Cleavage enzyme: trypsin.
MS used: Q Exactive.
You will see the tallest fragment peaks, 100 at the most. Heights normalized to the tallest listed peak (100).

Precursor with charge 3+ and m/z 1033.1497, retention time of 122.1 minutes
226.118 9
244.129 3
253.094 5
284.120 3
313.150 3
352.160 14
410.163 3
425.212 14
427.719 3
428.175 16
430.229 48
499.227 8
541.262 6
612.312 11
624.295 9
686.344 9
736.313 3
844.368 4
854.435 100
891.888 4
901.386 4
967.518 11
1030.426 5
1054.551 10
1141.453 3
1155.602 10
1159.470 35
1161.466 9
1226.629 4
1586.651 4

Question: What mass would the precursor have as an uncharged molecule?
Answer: 3096.427 Da, where the mass equals 3 times (m/z − 1.00728).

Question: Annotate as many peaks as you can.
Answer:
ion	m/z
int PQ	226.118
int TAA	244.129
b2	253.094
int PQS	313.150
b3	352.160
int PAGAQ	425.212
y9^2	427.719
int PQSD	428.175
y4	430.229
b4	499.227
y5-NH3	541.262
b5	612.312
y7	686.344
b13^2	736.313
b7	844.368
y9	854.435
b16-H2O^2	891.888
b8	901.386
y10	967.518
b9	1030.426
y11	1054.551
b10-H2O	1141.453
y12	1155.602
b10	1159.470
y13	1226.629
b14	1586.651

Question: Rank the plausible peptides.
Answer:
#1 DHVFLCEGEEPQSDLTAATSIPAGAQPGEK - 99%

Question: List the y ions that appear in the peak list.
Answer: y4, y7, y9, y10, y11, y12 and y13.

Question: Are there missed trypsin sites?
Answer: It has none.

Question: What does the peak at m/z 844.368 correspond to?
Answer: For m/z 844.368, the assignment is b7: the first 7 residues (DHVFLCE), charge 1+.